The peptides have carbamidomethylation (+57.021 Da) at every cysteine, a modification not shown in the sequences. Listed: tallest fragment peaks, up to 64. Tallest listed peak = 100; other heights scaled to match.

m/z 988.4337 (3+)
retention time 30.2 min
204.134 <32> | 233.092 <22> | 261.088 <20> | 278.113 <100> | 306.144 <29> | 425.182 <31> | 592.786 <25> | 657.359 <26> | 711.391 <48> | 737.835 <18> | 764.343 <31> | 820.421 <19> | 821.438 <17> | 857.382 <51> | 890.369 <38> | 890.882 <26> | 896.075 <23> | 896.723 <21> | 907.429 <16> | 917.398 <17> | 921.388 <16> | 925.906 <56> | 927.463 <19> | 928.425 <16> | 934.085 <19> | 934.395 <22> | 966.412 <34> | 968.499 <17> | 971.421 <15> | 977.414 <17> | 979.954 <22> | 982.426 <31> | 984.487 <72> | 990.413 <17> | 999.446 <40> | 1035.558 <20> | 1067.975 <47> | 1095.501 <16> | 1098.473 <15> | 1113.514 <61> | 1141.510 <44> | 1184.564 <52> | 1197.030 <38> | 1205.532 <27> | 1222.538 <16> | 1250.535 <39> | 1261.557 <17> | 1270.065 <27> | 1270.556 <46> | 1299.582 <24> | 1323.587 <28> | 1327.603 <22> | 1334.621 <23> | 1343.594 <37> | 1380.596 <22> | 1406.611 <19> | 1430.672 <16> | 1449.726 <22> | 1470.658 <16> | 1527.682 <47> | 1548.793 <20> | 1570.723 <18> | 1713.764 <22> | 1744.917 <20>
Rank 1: YNFEQFHFHWGGNDAEGSEHRVDGK
How sure: secure
Chemical formula: C132H175N39O41
Backbone bonds with an ion: 17 of 24
Fragment annotation: 204.134: y_2, 261.088: b_2-NH3, 278.113: b_2, 425.182: b_3, 592.786: y_11^2+, 711.391: y_6, 764.343: y_15^2+, 857.382: y_16^2+, 890.369: b_14^2+, 917.398: y_17-NH3^2+, 925.906: y_17^2+, 927.463: y_8, 934.085: y_24^3+, 966.412: b_7, 982.426: p-H2O^3+, 984.487: y_9, 990.413: b_16^2+, 999.446: y_18^2+, 1067.975: y_19^2+, 1141.510: y_20^2+, 1184.564: y_11, 1197.030: y_21-NH3^2+, 1205.532: y_21^2+, 1222.538: a_9, 1250.535: b_9, 1261.557: y_22-NH3^2+, 1270.065: y_22^2+, 1270.556: y_22^2+ M+1, 1299.582: y_12, 1343.594: y_23^2+, 1380.596: b_23^2+, 1470.658: y_14, 1527.682: y_15, 1713.764: y_16

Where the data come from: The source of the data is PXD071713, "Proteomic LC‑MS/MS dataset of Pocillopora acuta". Sample origin: Pocillopora acuta. Conditions of this sample: material: whole larvae (pool of 10); time: stage 4 settler. Enzymatic digestion was performed using trypsin. The instrument in this experiment was Q Exactive HF; ions were fragmented by HCD.